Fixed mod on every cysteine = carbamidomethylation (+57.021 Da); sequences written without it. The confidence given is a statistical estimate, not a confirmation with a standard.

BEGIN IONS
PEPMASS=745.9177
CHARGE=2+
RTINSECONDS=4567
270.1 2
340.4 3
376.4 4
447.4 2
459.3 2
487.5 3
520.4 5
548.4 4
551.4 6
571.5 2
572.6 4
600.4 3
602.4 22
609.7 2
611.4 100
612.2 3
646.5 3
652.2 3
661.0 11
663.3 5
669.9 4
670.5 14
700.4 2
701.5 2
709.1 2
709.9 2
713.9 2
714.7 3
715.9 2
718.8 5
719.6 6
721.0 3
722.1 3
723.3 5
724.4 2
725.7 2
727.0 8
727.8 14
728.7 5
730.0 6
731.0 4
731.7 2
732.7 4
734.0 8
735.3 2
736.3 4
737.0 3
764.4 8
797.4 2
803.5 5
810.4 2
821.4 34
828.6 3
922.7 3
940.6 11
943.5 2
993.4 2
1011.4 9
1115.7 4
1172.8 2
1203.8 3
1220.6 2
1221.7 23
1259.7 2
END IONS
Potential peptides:
1) GIVPIALGTDTAGSGR(+6) | weak
Neutral mass: 1489.821 Da
Assignments: b6 = 551.4; y13-H2O²⁺ = 602.4; y13²⁺ = 611.4; b7-H2O = 646.5; y14²⁺ = 661.0; y9-NH3 = 810.4; y10 = 940.6; y11-H2O = 993.4; y11 = 1011.4; y13-H2O = 1203.8; y13 = 1221.7

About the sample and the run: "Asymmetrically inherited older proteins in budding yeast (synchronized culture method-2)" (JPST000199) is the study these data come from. The biological material was derived from Saccharomyces cerevisiae. Recorded for this sample: run type: fraction series; material: mother cells; time: one synchronized cell cycle from virgin G1 cells; fraction: 12. The proteins underwent trypsin digestion. Acquisition was done on LTQ Orbitrap. Fragments were measured at unit resolution, so match them within 0.5 m/z.